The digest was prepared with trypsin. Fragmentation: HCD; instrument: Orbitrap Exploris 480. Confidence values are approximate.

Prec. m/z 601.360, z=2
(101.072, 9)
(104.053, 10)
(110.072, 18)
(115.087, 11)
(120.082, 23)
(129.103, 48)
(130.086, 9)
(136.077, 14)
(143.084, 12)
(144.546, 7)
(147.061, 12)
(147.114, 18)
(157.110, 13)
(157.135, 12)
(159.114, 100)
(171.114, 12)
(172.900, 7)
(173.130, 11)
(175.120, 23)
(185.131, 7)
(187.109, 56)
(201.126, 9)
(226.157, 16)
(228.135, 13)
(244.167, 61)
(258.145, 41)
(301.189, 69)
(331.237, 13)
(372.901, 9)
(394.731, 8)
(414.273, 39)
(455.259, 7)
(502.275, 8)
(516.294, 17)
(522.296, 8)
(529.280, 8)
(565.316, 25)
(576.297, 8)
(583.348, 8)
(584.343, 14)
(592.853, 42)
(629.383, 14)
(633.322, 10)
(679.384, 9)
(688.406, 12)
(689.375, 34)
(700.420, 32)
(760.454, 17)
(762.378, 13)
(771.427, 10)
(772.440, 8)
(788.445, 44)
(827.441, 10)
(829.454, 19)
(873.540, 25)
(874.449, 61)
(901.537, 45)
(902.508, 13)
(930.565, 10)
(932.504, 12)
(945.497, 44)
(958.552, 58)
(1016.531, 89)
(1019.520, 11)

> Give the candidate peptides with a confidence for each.
RFSGGALVLGPK
Certainty: very high, 99%

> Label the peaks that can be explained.
imm(F) = 120.082, y1-H2O = 129.103, y1-NH3 = 130.086, y1 = 147.114, y2-H2O = 226.157, y2 = 244.167, y3 = 301.189, b8++ = 394.731, y4 = 414.273, b6 = 576.297, p-NH3++ = 592.853, b7 = 689.375, a8 = 760.454, b8-NH3 = 771.427, b8 = 788.445, a9 = 873.540, b9 = 901.537, b10 = 958.552

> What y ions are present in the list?
y1, y2, y3 and y4.